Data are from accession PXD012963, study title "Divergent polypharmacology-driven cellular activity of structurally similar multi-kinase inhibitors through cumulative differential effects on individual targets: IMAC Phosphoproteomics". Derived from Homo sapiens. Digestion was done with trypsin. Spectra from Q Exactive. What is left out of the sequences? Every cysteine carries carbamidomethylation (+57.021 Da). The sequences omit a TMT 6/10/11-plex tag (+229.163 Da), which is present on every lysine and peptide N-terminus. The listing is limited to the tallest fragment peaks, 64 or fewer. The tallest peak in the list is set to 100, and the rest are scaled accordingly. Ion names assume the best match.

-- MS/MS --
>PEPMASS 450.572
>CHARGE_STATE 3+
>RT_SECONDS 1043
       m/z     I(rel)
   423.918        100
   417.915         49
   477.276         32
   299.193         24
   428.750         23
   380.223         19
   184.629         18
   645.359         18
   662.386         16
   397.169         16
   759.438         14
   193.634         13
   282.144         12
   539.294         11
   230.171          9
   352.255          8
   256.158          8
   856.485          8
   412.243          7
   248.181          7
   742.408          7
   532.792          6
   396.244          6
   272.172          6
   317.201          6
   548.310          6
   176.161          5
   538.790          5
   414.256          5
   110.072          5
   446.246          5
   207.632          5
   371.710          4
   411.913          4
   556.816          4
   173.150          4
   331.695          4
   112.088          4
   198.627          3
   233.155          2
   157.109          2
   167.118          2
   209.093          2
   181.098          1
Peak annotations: parent-H3PO4^3 at 417.915, y8^2 at 477.276, y7^2 at 428.750, y6^2 at 380.223, y5-NH3 at 645.359, y5 at 662.386, b1 at 397.169, y6 at 759.438, whole tag at 230.171, y7 at 856.485, y6-NH3 at 742.408, b2-H3PO4 at 396.244, y2 at 272.172, y4-NH3 at 548.310, imm H at 110.072, y6-NH3^2 at 371.710, y5^2 at 331.695, imm R-NH3 at 112.088, y1-H2O at 157.109
Shortlist:
1. S[Phospho]PPPPHRPR (high, 99%)
Elemental formula: C54[13C]4H94N18[15N]O16P
Calculated monoisotopic mass: 1348.6968 Da
Matched intensity: 48%
Cleavages seen: 5 of 8
Protein match: Embryonal Fyn-associated substrate (EFS, O43281)
Protein positions: 287-295
Order taken from the database: P5-R7, P8-R9